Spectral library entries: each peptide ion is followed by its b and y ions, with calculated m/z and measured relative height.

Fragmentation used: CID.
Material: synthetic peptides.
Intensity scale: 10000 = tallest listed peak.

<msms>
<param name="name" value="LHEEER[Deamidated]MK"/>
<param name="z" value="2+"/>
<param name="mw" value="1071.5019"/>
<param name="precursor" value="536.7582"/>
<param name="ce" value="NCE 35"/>
<mz_array>251.150 255.121 278.153 380.193 398.185 435.238 463.705 480.216 509.235 564.281 638.278 693.324 795.363 822.366 926.404</mz_array>
<intensity_array>7300 600 3501 2000 200 800 100 6299 10000 800 1200 1700 400 9399 1100</intensity_array>
<assignment>"b2" "b4^2" "y2" "b3" "b6^2" "y3" "b7^2" "y7^2" "b4" "y4" "b5" "y5" "b6" "y6" "b7"</assignment>
</msms>

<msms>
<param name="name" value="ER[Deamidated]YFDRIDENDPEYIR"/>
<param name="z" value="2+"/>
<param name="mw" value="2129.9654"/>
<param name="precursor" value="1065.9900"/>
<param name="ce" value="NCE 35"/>
<mz_array>451.266 677.362 712.294 906.432 981.479 1001.469 1035.474 1096.506 1150.501 1225.548 1263.585 1419.686 1454.618 1680.714</mz_array>
<intensity_array>400 9902 800 300 100 800 10000 700 300 100 400 200 3101 200</intensity_array>
<assignment>"y3" "y5" "b5" "y7" "b7" "y15^2" "y8" "b8" "y9" "b9" "y10" "y11" "b11" "b13"</assignment>
</msms>

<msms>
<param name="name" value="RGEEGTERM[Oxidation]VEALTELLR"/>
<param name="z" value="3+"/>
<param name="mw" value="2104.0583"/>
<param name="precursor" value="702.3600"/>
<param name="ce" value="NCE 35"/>
<mz_array>401.287 645.791 673.877 681.309 815.499 817.433 852.896 909.439 965.981 974.986</mz_array>
<intensity_array>100 100 100 10000 100 200 300 200 200 100</intensity_array>
<assignment>"y3" "b11^2" "y11^2" "b12^2" "y7" "y14^2" "b15^2" "b16^2" "b17^2" "y17^2"</assignment>
</msms>

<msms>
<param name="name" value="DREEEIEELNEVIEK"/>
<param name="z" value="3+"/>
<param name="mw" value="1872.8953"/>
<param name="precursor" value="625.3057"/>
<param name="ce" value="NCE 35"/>
<mz_array>276.155 366.200 386.677 389.239 401.178 422.742 451.199 487.264 488.308 515.720 530.221 551.785 572.262 608.327 617.350 629.283 659.263 693.805 731.393 743.339 772.347 799.881 801.891 844.477 864.402 901.390 973.520 1030.432 1102.563 1143.516</mz_array>
<intensity_array>2000 300 800 4199 200 1300 2400 1300 3000 6802 400 1600 7100 800 2200 200 2500 3201 9502 10000 3401 7100 400 2600 6899 1801 2000 4099 600 400</intensity_array>
<assignment>"y2" "y6^2" "b6^2" "y3" "b3" "y7^2" "b7^2" "y8^2" "y4" "b8^2" "b4" "y9^2" "b9^2" "y10^2" "y5" "b10^2" "b5" "b11^2" "y6" "b12^2" "b6" "b13^2" "y13^2" "y7" "b14^2" "b7" "y8" "b8" "y9" "b9"</assignment>
</msms>

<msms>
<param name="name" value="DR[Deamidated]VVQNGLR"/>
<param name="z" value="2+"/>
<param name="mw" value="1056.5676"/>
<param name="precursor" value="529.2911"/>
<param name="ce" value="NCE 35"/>
<mz_array>175.119 230.137 273.119 288.203 343.701 345.224 372.188 393.235 459.267 471.256 471.778 587.326 599.315 686.394 713.358 770.379 785.463 883.463</mz_array>
<intensity_array>500 600 3000 400 300 1300 5898 800 2400 2600 600 5000 500 10000 600 200 7402 400</intensity_array>
<assignment>"y1" "y4^2" "b2" "y2" "y6^2" "y3" "b3" "y7^2" "y4" "b4" "y8^2" "y5" "b5" "y6" "b6" "b7" "y7" "b8"</assignment>
</msms>

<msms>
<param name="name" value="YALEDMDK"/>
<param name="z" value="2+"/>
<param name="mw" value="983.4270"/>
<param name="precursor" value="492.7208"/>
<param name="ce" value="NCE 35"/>
<mz_array>235.108 262.140 348.192 375.671 393.180 477.234 508.207 592.261 637.250 750.334 821.371 838.329</mz_array>
<intensity_array>3601 200 500 500 400 400 800 200 2500 10000 1200 300</intensity_array>
<assignment>"b2" "y2" "b3" "y6^2" "y3" "b4" "y4" "b5" "y5" "y6" "y7" "b7"</assignment>
</msms>

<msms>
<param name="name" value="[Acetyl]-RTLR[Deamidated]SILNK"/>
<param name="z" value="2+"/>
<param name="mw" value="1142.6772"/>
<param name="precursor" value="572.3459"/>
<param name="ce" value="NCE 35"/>
<mz_array>199.119 244.166 261.156 285.672 287.682 300.167 329.188 366.224 374.240 385.730 413.251 422.766 442.272 473.290 487.324 499.293 574.356 657.368 731.441 770.452 844.525 883.536 945.573 997.579</mz_array>
<intensity_array>400 1300 3301 200 1700 300 300 100 2700 500 700 100 300 200 3301 900 200 1200 200 6499 400 10000 600 5000</intensity_array>
<assignment>"b1" "y4^2" "y2" "b4^2" "y5^2" "b2" "b5^2" "y6^2" "y3" "b6^2" "b3" "y7^2" "b7^2" "y8^2" "y4" "b8^2" "y5" "b5" "y6" "b6" "y7" "b7" "y8" "b8"</assignment>
</msms>

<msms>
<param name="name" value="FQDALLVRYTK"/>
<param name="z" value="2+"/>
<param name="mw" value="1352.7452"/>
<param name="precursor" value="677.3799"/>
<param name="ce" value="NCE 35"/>
<mz_array>248.160 276.134 333.700 390.242 391.161 411.224 462.198 472.272 482.303 539.816 567.325 575.282 603.846 666.393 688.366 779.477 787.435 892.561 943.536 963.599 1078.625 1106.599 1206.684 1207.647</mz_array>
<intensity_array>200 2500 200 400 3000 1000 500 400 5801 10000 2600 1200 3201 3401 200 3701 400 2500 1000 7798 8999 600 900 1500</intensity_array>
<assignment>"y2" "b2" "y5^2" "y6^2" "b3" "y3" "b4" "b8^2" "y8^2" "y9^2" "y4" "b5" "y10^2" "y5" "b6" "y6" "b7" "y7" "b8" "y8" "y9" "b9" "y10" "b10"</assignment>
</msms>

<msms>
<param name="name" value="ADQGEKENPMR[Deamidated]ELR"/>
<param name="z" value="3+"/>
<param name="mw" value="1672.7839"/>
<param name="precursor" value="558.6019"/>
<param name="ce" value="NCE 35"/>
<mz_array>175.119 187.071 287.669 288.203 315.130 353.189 372.151 401.716 417.246 436.691 458.737 485.217 501.194 523.258 550.737 574.331 587.306 629.289 651.827 680.338 693.801 705.371 744.367 750.343 758.332 801.881 802.424 872.374 916.467 969.427 1100.468</mz_array>
<intensity_array>500 600 200 2200 1100 300 500 9302 2500 1500 1801 4399 1000 700 2100 6099 1300 1700 1700 10000 1000 1000 3401 800 700 400 2500 4199 100 100 200</intensity_array>
<assignment>"y1" "b2" "y4^2" "y2" "b3" "y5^2" "b4" "y6^2" "y3" "b8^2" "y7^2" "b9^2" "b5" "y8^2" "b10^2" "y4" "y9^2" "b6" "y10^2" "y11^2" "b12^2" "y5" "y12^2" "b13^2" "b7" "y13^2" "y6" "b8" "y7" "b9" "b10"</assignment>
</msms>

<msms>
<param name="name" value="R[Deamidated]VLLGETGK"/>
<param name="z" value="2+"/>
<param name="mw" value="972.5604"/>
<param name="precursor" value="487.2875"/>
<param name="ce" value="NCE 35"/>
<mz_array>147.113 204.134 257.161 270.679 305.182 359.211 370.245 408.745 434.225 491.246 604.330 669.393 717.414 770.441 816.483 827.462</mz_array>
<intensity_array>200 600 1500 100 2100 1600 1200 1600 500 2000 6099 200 10000 100 1100 200</intensity_array>
<assignment>"y1" "y2" "b2" "b5^2" "y3" "y7^2" "b3" "y8^2" "y4" "y5" "y6" "b6" "y7" "b7" "y8" "b8"</assignment>
</msms>

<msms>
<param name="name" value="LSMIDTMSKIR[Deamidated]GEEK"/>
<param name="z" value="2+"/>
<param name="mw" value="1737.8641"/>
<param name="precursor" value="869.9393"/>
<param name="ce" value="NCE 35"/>
<mz_array>276.155 332.164 405.198 445.248 462.219 560.275 590.306 619.305 647.819 661.323 704.361 732.389 769.881 792.363 796.887 813.397 860.484 879.395 947.516 1007.490 1078.556 1120.574 1179.604 1277.659 1294.631 1334.681 1407.715 1463.723 1592.766</mz_array>
<intensity_array>800 300 200 200 10000 600 200 800 400 700 900 1000 1200 1200 200 800 3301 200 1600 1000 900 3000 1801 1100 1500 300 100 600 400</intensity_array>
<assignment>"y2" "b3" "y3" "b4" "y4" "b5" "y10^2" "y5" "y11^2" "b6" "y12^2" "y6" "y13^2" "b7" "b14^2" "y14^2" "y7" "b8" "y8" "b9" "y9" "b10" "y10" "b11" "y11" "b12" "y12" "b13" "b14"</assignment>
</msms>

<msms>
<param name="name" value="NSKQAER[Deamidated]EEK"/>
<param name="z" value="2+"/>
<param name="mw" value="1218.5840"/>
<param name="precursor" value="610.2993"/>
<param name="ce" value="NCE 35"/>
<mz_array>276.155 330.177 405.198 458.236 509.762 529.273 537.247 553.278 562.283 658.315 691.326 762.363 890.421 944.443 1018.516 1073.486</mz_array>
<intensity_array>5200 3401 5298 6001 7998 8101 2500 1700 5801 5698 3401 10000 4900 4600 1100 800</intensity_array>
<assignment>"y2" "b3" "y3" "b4" "y8^2" "b5" "b9^2" "y9^2" "y4" "b6" "y5" "y6" "y7" "b8" "y8" "b9"</assignment>
</msms>

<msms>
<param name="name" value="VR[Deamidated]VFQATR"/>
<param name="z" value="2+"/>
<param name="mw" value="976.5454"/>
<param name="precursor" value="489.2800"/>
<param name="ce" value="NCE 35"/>
<mz_array>175.119 257.161 276.167 311.669 347.204 356.229 361.203 439.746 475.262 503.298 622.331 631.356 702.393 721.399</mz_array>
<intensity_array>200 2800 400 100 1000 2500 500 700 1100 200 5898 100 100 10000</intensity_array>
<assignment>"y1" "b2" "y2" "y5^2" "y3" "b3" "y6^2" "y7^2" "y4" "b4" "y5" "b5" "b6" "y6"</assignment>
</msms>